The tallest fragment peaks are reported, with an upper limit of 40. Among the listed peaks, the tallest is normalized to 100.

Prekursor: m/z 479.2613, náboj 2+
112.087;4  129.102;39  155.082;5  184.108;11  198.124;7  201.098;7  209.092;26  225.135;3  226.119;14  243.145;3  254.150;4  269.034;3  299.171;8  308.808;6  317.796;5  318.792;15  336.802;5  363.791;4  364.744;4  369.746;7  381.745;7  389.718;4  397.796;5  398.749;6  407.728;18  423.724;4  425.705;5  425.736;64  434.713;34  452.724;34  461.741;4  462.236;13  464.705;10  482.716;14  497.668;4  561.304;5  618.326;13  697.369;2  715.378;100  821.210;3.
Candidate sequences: no peptide assigned
Precursor neutral mass: 956.508 Da

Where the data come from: Biological source: Homo sapiens. Digestion protease: trypsin. Instrument for these spectra: Orbitrap Exploris 480. Fragment peaks have been charge-reduced to 1+ wherever their charge could be determined.